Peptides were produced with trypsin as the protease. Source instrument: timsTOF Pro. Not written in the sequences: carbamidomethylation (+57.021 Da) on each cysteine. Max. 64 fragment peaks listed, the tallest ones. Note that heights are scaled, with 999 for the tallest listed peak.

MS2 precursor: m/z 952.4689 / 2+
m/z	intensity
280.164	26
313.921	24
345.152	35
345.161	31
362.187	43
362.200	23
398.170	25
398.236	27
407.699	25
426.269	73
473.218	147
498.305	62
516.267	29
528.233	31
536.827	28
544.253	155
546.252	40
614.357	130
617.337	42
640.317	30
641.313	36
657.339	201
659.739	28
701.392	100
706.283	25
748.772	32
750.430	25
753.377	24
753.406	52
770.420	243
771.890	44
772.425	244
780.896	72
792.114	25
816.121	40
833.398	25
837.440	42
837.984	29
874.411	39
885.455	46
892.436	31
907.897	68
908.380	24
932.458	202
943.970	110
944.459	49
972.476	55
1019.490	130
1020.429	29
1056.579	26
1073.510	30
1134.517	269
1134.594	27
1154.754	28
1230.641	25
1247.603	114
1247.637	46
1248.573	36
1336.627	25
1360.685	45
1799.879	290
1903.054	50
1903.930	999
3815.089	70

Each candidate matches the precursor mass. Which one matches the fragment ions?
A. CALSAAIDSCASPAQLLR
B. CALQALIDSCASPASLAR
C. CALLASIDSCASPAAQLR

Final answer: B, CALQALIDSCASPASLAR. Per candidate, the matched b and y ions number 1 for A, 15 for B and 1 for C.

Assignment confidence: 0.99
Assigned peaks:
614.357	y6+
701.392	y7+
772.425	y8+
932.458	y9+
1019.490	y10+
1134.517	y11+
1247.603	y12+
1360.685	y13+
345.161	b3+
473.218	b4+
544.253	b5+
657.339	b6+
770.420	b7+
885.455	b8+
972.476	b9+
640.317	b6-NH3+
1903.930	p+
426.269	internal-LQAL